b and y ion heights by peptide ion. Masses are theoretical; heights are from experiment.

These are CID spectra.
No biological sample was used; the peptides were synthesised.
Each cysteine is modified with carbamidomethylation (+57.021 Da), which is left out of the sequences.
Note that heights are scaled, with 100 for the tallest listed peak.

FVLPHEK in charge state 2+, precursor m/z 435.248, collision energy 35
(147.113,2) (y1)
(247.144,68) (b2)
(276.155,3) (y2)
(312.179,6) (y5++)
(360.228,30) (b3)
(361.713,3) (y6++)
(413.214,6) (y3)
(510.267,55) (y4)
(594.340,3) (b5)
(623.351,100) (y5)
(722.420,5) (y6)
(723.382,5) (b6)

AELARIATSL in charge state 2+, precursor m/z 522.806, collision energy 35
(201.087,23) (b2)
(219.134,33) (y2)
(314.171,10) (b3)
(320.182,49) (y3)
(363.219,2) (b7++)
(385.208,6) (b4)
(391.219,13) (y4)
(413.743,8) (b8++)
(422.766,26) (y8++)
(457.259,53) (b9++)
(487.287,3) (y9++)
(504.303,13) (y5)
(541.309,15) (b5)
(654.393,17) (b6)
(660.404,12) (y6)
(725.430,100) (b7)
(731.441,23) (y7)
(826.478,60) (b8)
(844.525,39) (y8)
(913.510,16) (b9)

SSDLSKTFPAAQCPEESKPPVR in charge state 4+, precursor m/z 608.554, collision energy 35
(290.098,3) (b3)
(400.201,1) (y10+++)
(403.182,2) (b4)
(406.735,1) (y7++)
(433.716,3) (b8++)
(442.887,4) (y11+++)
(466.566,6) (y12+++)
(468.293,3) (y4)
(482.243,4) (b9++)
(490.214,2) (b5)
(517.761,5) (b10++)
(519.783,12) (y9++)
(522.596,100) (y14+++)
(553.280,9) (b11++)
(571.619,8) (y15+++)
(596.388,4) (y5)
(599.798,16) (y10++)
(617.309,1) (b12++)
(618.309,1) (b6)
(648.000,5) (y17+++)
(655.307,6) (b18+++)
(663.827,26) (y11++)
(677.011,19) (y18+++)
(697.324,5) (b13++)
(699.346,27) (y12++)
(714.705,6) (y19+++)
(719.357,3) (b7)
(720.009,2) (b20+++)
(734.864,16) (y13++)
(753.048,48) (y20+++)
(782.058,2) (y21+++)
(783.391,36) (y14++)
(812.462,7) (y7)
(866.425,18) (b8)
(1034.515,2) (b10)
(1105.552,1) (b11)